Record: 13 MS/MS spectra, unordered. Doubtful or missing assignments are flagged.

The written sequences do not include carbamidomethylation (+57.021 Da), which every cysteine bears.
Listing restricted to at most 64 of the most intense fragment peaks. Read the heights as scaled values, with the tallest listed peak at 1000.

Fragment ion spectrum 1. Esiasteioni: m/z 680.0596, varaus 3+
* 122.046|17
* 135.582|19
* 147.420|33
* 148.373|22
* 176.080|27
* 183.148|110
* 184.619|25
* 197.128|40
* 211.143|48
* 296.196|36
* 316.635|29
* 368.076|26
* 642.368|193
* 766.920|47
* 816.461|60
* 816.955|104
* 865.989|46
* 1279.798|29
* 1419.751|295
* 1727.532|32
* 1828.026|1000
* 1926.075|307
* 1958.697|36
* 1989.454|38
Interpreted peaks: 1419.751 [y12], 766.920 [y13^2], 816.461 [y14^2], 865.989 [y15^2], 1828.026 [y16], 211.143 [b2], 183.148 [a2], 197.128 [internal-PV], 296.196 [internal-PVV]
Proposed sequence: IPPVVIPALENCLPPRPR
Probability: 90%

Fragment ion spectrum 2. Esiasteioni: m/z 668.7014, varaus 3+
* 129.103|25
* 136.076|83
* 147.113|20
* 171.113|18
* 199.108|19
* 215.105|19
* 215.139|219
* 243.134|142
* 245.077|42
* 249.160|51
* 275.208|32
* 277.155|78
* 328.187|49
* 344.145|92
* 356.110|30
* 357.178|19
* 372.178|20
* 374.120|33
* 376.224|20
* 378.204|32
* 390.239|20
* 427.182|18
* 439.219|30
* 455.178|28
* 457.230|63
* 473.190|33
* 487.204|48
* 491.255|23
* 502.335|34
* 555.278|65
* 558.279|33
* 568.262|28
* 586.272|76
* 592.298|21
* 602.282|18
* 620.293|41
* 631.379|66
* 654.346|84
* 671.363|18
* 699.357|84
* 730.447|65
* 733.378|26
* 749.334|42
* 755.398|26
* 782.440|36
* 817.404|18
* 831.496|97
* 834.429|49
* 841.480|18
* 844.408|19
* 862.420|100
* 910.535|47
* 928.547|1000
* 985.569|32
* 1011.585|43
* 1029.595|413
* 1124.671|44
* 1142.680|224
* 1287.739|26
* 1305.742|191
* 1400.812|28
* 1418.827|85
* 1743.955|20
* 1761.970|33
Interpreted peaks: 147.113 [y1], 275.208 [y2], 502.335 [y4], 631.379 [y5], 730.447 [y6], 831.496 [y7], 928.547 [y8], 1029.595 [y9], 1142.680 [y10], 1305.742 [y11], 1418.827 [y12], 1761.970 [y15], 243.134 [b2], 372.178 [b3], 487.204 [b4], 586.272 [b5], 699.357 [b6], 862.420 [b7], 129.103 [y1-H2O], 910.535 [y8-H2O], 1011.585 [y9-H2O], 1124.671 [y10-H2O], 1287.739 [y11-H2O], 1400.812 [y12-H2O], 1743.955 [y15-H2O], 568.262 [b5-H2O], 844.408 [b7-H2O], 215.139 [a2], 558.279 [a5], 671.363 [a6], 834.429 [a7], 171.113 [internal-TP-CO], 199.108 [internal-TP], 245.077 [internal-ED], 249.160 [internal-LY-CO], 277.155 [internal-LY], 328.187 [internal-DVL], 344.145 [internal-EDV], 356.110 [internal-EED-H2O], 357.178 [internal-VEQ], 374.120 [internal-EED], 376.224 [internal-VLY], 378.204 [internal-YLT], 390.239 [internal-LYL], 457.230 [internal-EDVL], 473.190 [internal-EEDV], 555.278 [internal-PTVEQ], 654.346 [internal-PTVEQV], 136.076 [imm. Y]
Proposed sequence: LEEDVLYLTPTVEQVKK
Probability: 99%

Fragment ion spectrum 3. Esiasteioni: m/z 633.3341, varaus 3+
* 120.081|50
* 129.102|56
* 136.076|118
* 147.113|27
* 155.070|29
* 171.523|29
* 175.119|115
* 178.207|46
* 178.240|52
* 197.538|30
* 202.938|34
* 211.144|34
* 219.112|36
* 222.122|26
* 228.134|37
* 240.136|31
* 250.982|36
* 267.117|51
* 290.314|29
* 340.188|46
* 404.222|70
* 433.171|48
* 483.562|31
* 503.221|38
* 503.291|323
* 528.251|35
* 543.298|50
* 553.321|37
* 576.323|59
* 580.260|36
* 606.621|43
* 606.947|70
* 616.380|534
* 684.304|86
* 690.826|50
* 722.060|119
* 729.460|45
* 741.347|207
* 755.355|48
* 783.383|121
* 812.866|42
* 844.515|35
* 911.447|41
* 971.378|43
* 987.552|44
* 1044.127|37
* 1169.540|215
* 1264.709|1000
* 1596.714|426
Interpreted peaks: 175.119 [y1], 404.222 [y3], 503.291 [y4], 616.380 [y5], 729.460 [y6], 987.552 [y9], 228.134 [b2], 684.304 [b6], 783.383 [b7], 911.447 [b8], 528.251 [b10^2], 1169.540 [b11], 120.081 [imm. F]
Proposed sequence: VQDGHFVQSGNILVTQR
Probability: 99%

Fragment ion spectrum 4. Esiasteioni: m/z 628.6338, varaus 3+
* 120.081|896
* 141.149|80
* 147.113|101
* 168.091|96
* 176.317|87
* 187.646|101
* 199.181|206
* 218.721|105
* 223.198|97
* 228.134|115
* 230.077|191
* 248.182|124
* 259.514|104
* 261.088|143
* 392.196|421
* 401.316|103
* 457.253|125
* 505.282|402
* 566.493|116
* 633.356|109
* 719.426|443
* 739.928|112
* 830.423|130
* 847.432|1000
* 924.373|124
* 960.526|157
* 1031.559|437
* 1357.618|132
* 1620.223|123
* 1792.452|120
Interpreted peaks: 147.113 [y1], 392.196 [y3], 505.282 [y4], 847.432 [y7], 960.526 [y8], 924.373 [b8], 830.423 [y7-NH3], 228.134 [internal-NI], 230.077 [internal-DN], 120.081 [imm. F]
Proposed sequence: MSETVDNFIDNIINMK
Probability: 90%

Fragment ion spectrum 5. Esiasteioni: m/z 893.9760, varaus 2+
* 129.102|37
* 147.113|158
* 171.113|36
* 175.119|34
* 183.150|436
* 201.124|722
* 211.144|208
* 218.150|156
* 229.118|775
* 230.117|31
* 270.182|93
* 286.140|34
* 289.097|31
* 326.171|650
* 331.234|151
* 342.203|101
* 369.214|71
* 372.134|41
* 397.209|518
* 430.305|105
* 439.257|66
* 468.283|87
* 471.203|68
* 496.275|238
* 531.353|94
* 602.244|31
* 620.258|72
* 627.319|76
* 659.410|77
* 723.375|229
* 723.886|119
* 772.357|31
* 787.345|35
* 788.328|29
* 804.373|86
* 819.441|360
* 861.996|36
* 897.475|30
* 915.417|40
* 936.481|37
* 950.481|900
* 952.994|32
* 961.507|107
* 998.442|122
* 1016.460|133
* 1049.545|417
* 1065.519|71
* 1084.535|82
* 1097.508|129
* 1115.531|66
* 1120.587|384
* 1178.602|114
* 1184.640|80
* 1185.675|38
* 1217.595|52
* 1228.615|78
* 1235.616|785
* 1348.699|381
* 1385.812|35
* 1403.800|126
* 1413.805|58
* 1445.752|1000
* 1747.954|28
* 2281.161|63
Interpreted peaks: 147.113 [y1], 218.150 [y2], 331.234 [y3], 430.305 [y4], 531.353 [y5], 659.410 [y6], 819.441 [y7], 950.481 [y8], 1049.545 [y9], 1120.587 [y10], 1235.616 [y11], 1348.699 [y12], 1445.752 [y13], 723.375 [y13^2], 229.118 [b2], 342.203 [b3], 439.257 [b4], 129.102 [y1-H2O], 1217.595 [y11-H2O], 201.124 [a2], 171.113 [internal-AV], 183.150 [internal-LP-CO], 211.144 [internal-LP], 286.140 [internal-DAV], 289.097 [internal-CQ], 326.171 [internal-PLD], 397.209 [internal-PLDA], 496.275 [internal-PLDAV], 627.319 [internal-PLDAVM]
Proposed sequence: DLLPLDAVMCQTVLAK
Probability: 99%

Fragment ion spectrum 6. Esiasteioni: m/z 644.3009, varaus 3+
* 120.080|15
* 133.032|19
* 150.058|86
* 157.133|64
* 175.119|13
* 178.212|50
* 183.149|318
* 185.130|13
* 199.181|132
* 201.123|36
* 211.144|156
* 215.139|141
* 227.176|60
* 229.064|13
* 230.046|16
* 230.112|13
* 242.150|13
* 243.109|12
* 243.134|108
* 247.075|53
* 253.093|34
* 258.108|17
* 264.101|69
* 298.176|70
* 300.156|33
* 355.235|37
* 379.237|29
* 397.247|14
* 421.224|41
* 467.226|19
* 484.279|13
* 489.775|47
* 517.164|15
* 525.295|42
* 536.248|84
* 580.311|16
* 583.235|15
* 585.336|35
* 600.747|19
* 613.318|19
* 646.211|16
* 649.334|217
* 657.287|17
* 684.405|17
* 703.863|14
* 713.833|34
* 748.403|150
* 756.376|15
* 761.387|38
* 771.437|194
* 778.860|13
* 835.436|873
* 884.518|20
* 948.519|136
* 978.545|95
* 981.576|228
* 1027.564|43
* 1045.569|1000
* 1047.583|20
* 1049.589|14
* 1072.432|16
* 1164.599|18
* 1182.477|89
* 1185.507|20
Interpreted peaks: 150.058 [y1], 264.101 [y2], 227.176 [b2], 355.235 [b3], 484.279 [b4], 613.318 [b5], 713.833 [b12^2], 247.075 [y2-NH3], 199.181 [a2]
Proposed sequence: LLQEEM[Oxidation]EATLHDIQNM
Probability: 90%

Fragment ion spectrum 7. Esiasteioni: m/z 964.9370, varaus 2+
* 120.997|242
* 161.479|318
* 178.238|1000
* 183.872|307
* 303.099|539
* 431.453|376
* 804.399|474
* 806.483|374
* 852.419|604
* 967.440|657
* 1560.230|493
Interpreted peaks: 852.419 [y8], 967.440 [y9], 303.099 [b2]
Proposed sequence: [Acetyl]-MEVDQFAVDLYAGEGSR
Probability: 60%

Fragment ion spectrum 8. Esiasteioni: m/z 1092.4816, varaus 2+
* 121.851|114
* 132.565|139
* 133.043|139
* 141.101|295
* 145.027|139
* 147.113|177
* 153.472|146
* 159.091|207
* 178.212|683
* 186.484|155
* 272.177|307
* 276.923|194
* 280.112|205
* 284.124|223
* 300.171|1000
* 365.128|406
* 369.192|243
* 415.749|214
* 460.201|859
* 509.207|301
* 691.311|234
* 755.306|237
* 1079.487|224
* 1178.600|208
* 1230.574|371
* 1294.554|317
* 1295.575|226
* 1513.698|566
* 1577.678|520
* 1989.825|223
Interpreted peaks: 147.113 [y1], 509.207 [y4], 755.306 [y6], 1079.487 [y9], 1577.678 [y15], 300.171 [b2], 460.201 [b3], 691.311 [y6-CH4SO], 1230.574 [y12-CH4SO], 1513.698 [y15-CH4SO], 272.177 [a2], 284.124 [internal-GPE], 365.128 [internal-CFG], 133.043 [imm. C(cam)], 159.091 [imm. W]
Proposed sequence: IWCFGPEGTGPNIM[Oxidation]VDCSK
Probability: 90%

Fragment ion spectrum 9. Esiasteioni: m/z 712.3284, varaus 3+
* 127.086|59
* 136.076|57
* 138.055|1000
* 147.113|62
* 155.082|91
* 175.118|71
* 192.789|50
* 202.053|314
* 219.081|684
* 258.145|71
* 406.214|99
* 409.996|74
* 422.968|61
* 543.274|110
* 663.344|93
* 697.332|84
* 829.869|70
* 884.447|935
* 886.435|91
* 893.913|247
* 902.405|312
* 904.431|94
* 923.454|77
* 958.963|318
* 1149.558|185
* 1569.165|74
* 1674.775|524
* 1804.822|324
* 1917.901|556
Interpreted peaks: 147.113 [y1], 406.214 [y3], 543.274 [y4], 884.447 [y7], 1149.558 [y9], 1674.775 [y14], 902.405 [y15^2], 958.963 [y16^2], 219.081 [b2], 258.145 [y2-NH3], 893.913 [y15-NH3^2], 155.082 [b2-CH4SO], 136.076 [imm. Y]
Proposed sequence: AM[Oxidation]IESSYSTHQPLMHMQK
Probability: 90%

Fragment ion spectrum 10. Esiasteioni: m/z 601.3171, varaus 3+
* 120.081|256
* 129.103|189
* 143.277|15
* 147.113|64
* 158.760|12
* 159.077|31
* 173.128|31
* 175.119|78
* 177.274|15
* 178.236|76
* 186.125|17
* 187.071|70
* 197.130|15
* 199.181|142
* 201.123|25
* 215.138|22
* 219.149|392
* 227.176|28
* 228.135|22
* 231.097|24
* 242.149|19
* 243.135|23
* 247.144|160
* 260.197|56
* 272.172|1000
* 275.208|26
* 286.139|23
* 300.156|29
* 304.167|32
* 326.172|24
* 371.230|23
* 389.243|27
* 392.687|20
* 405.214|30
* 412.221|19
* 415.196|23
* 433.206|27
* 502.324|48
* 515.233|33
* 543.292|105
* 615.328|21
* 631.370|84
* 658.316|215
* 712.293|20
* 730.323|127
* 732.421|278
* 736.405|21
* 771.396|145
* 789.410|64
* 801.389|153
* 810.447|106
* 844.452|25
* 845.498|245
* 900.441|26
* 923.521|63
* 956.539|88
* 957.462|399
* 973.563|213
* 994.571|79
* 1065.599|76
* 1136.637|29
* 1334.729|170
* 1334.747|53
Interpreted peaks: 147.113 [y1], 260.197 [y2], 389.243 [y3], 502.324 [y4], 631.370 [y5], 732.421 [y6], 845.498 [y7], 973.563 [y8], 187.071 [b2], 412.221 [b4], 730.323 [b7], 415.196 [b8^2], 957.462 [b9], 129.103 [y1-H2O], 371.230 [y3-H2O], 956.539 [y8-NH3], 159.077 [a2], 515.233 [internal-PGM[Oxidation]NV]
Proposed sequence: GEKPGM[Oxidation]NVQLTEIEIK
Probability: 99%

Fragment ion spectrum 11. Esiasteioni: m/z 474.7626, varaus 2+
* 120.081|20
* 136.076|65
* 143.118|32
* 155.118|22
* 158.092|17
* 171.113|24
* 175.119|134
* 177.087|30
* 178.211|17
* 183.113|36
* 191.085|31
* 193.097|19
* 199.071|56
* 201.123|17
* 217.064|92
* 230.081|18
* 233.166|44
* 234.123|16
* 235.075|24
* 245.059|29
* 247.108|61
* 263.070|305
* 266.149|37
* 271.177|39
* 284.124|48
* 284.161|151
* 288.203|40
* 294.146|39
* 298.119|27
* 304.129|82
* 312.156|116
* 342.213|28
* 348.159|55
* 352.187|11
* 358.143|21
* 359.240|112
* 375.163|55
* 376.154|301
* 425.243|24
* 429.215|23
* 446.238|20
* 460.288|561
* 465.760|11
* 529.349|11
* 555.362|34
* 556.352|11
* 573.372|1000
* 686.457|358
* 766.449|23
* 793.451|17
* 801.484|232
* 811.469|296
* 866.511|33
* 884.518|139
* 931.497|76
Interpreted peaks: 175.119 [y1], 288.203 [y2], 359.240 [y3], 460.288 [y4], 573.372 [y5], 686.457 [y6], 801.484 [y7], 263.070 [b2], 376.154 [b3], 158.092 [y1-NH3], 271.177 [y2-NH3], 342.213 [y3-NH3], 555.362 [y5-H2O], 199.071 [b2-CH4SO], 245.059 [b2-H2O], 312.156 [b3-CH4SO], 358.143 [b3-H2O], 425.243 [b4-CH4SO], 235.075 [a2], 348.159 [a3], 465.760 [p-H2O^2]
Proposed sequence: M[Oxidation]DILTAIR
Probability: 99%

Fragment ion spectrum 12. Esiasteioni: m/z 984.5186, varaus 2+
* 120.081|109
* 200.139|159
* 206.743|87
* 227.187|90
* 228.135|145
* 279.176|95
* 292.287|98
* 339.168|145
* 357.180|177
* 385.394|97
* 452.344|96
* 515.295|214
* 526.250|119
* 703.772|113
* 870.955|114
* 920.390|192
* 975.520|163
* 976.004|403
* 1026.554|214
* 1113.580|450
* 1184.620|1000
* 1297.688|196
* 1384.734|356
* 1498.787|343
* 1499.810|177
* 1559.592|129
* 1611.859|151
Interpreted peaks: 515.295 [y5], 1026.554 [y10], 1113.580 [y11], 1184.620 [y12], 1297.688 [y13], 1384.734 [y14], 1498.787 [y15], 1611.859 [y16], 870.955 [y17^2], 228.135 [b2], 357.180 [b3], 339.168 [b3-H2O], 200.139 [a2], 975.520 [p-H2O^2], 976.004 [p-NH3^2], 120.081 [imm. F]
Proposed sequence: QVEINSIASGFGHLGPVSR
Probability: 99%

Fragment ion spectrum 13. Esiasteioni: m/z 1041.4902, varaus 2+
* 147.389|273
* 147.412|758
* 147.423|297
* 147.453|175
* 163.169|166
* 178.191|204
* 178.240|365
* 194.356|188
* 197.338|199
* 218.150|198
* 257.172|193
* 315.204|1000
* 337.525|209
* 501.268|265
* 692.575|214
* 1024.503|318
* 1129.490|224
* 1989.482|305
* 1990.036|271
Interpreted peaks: 218.150 [y2], 315.204 [y3], 501.268 [y5]
Proposed sequence: HSETNLNVENTENVGEPAK
Probability: 60%

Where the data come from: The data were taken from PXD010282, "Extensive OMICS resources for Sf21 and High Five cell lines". Organisms in this study: Spodoptera frugiperda and Trichoplusia ni. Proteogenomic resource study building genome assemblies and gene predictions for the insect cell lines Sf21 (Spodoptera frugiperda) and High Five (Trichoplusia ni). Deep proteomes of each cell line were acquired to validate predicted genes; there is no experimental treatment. Peptides were produced with trypsin as the protease. Processing: isotope clusters collapsed and converted to charge 1; other peaks left as measured.